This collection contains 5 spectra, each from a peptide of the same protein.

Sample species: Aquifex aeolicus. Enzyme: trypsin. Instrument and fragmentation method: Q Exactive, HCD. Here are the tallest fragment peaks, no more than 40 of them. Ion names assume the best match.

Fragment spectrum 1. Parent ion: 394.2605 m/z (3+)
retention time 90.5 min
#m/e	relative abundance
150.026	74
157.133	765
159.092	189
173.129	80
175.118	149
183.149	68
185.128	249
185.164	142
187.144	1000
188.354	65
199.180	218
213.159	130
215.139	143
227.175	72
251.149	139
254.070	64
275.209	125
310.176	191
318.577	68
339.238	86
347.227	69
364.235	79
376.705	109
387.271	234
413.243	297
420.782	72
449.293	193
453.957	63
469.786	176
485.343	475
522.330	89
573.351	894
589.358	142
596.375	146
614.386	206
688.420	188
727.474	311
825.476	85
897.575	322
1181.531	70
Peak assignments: 275.209: y2 +KK, 485.343: y4 +PI, 614.386: y5 +E, 727.474: y6 +L, 364.235: y6^2, 420.782: y7^2 +L, 897.575: y8 +G, 449.293: y8^2, 185.128: b2 +AL, 596.375: y5-H2O, 157.133: a2, 339.238: int. PIK
Top candidate: ALVGLLEPIKK - almost certain

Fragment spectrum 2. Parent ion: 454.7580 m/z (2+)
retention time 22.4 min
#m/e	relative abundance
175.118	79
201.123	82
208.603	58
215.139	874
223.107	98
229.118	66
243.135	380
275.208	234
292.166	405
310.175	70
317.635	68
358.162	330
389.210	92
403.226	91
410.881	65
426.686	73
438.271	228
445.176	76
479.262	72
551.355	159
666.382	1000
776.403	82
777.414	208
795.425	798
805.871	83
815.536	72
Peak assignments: 275.208: y2 +KK, 438.271: y3 +Y, 551.355: y4 +I, 666.382: y5 +D, 795.425: y6 +E, 243.135: b2 +LE, 358.162: b3 +D, 777.414: y6-H2O, 389.210: y6-H2O^2, 215.139: a2, 201.123: int. DI-CO, 229.118: int. DI, 292.166: int. YK
Top candidate: LEDIYKK - almost certain

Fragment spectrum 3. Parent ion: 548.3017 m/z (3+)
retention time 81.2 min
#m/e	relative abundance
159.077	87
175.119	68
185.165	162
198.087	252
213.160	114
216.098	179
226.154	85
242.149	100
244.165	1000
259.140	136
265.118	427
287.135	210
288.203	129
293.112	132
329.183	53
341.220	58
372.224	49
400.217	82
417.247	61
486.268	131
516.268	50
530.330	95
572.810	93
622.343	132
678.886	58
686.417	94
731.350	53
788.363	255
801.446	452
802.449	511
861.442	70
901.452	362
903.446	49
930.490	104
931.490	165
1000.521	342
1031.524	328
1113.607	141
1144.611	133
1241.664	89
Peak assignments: 244.165: y2 +PK, 1031.524: y9, 516.268: y9^2, 1144.611: y10 +I, 572.810: y10^2, 622.343: y11^2 +V, 678.886: y12^2 +I, 159.077: b2 +AS, 216.098: b3 +G, 287.135: b4 +A, 400.217: b5 +I, 226.154: y2-H2O, 198.087: b3-H2O, 259.140: a4, 372.224: a5, 242.149: int. GAI, 329.183: int. SGAI, 341.220: int. GAIV, 417.247: int. VIGF
Top candidate: ASGAIVIGFNTRPDPK - almost certain

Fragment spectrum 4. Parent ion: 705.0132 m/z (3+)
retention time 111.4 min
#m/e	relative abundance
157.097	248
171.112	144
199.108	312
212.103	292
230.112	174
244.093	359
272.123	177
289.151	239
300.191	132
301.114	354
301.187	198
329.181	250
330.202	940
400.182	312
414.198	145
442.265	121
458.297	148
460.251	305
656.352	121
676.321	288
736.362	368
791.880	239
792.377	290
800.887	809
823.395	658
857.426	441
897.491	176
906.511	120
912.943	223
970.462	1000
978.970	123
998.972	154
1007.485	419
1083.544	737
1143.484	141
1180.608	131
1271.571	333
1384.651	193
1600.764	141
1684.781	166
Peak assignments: 330.202: y3 +PTL, 458.297: y4 +K, 906.511: y7 +RYE, 656.352: y10^2 +YEI, 736.362: y11^2 +C[+57.0215], 1600.764: y12 +E, 800.887: y12^2, 857.426: y13^2 +I, 978.970: y15^2 +DQ, 1007.485: y16^2 +G, 157.097: b2 +VG, 272.123: b3 +D, 400.182: b4 +Q, 791.880: y12-H2O^2, 792.377: y12-NH3^2, 912.943: y14-NH3^2, 970.462: y15-NH3^2, 998.972: y16-NH3^2, 171.112: int. PT-CO, 199.108: int. PT, 244.093: int. DQ, 301.114: int. GDQ, 414.198: int. GDQI
Top candidate: VGDQIEC[+57.0215]YEIRYEKPTL - almost certain

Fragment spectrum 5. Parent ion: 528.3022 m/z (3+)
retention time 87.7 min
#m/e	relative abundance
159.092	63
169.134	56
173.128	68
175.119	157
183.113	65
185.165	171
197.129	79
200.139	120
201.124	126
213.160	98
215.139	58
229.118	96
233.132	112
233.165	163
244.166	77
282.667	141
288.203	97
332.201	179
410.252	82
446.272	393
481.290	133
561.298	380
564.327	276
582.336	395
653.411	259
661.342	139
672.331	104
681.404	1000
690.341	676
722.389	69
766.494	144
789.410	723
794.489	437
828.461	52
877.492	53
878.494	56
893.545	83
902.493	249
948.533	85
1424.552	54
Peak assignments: 175.119: y1 +R, 288.203: y2 +L, 446.272: y4 +GT, 561.298: y5 +D, 690.341: y6 +E, 789.410: y7 +V, 902.493: y8 +I, 410.252: b4, 481.290: b5 +A, 582.336: b6 +T, 681.404: b7 +V, 794.489: b8 +I, 672.331: y6-H2O, 564.327: b6-H2O, 282.667: b6-H2O^2, 332.201: b7-H2O^2, 653.411: a7, 766.494: a8, 169.134: int. PV-CO, 173.128: int. TV-CO, 183.113: int. TV-H2O, 185.165: int. VI-CO, 197.129: int. PV, 201.124: int. TV, 213.160: int. VI, 215.139: int. TL, 229.118: int. VE
Top candidate: RGPVATVIVEDGTLR - almost certain

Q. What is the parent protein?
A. Translation initiation factor IF-2 (infB, O67825).

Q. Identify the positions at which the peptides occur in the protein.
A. RGPVATVIVEDGTLR (496-510), LEDIYKK (590-596), ASGAIVIGFNTRPDPK (654-669), ALVGLLEPIKK (697-707), VGDQIECYEIRYEKPTL (789-805).

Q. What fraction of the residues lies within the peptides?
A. In residues: 66 of 805, or 8%.